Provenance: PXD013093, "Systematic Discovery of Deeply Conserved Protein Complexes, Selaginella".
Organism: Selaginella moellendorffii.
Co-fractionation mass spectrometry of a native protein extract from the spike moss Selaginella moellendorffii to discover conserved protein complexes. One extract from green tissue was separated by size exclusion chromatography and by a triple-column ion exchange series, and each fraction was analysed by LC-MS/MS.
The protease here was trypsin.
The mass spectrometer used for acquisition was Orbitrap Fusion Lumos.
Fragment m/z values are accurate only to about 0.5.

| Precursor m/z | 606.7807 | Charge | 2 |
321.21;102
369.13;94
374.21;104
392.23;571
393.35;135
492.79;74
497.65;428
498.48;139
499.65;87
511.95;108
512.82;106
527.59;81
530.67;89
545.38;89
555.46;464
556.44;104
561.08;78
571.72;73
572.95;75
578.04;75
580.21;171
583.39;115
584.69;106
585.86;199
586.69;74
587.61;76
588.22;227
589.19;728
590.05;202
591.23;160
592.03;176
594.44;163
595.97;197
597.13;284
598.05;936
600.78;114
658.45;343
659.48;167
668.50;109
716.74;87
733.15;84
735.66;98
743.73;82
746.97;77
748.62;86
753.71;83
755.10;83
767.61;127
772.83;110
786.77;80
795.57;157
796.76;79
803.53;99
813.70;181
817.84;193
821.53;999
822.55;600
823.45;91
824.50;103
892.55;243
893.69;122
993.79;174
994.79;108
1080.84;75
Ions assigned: 321.21 -> y3; 392.23 -> y4; 393.35 -> y4 13C; 545.38 -> b4; 555.46 -> y5; 556.44 -> y5 13C; 598.05 -> p-18^2; 658.45 -> b5; 659.48 -> b5 13C; 668.50 -> y6; 803.53 -> b6-18; 821.53 -> b6; 822.55 -> b6 13C; 892.55 -> b7; 893.69 -> b7 13C
Putative peptide: EWTQLYATSN - very strong, 99%
PTMs: none; Calculated monoisotopic mass: 1211.5459 Da; Mass error: +0.8 ppm; Explained intensity: 43%; Observed mass: 1211.547 Da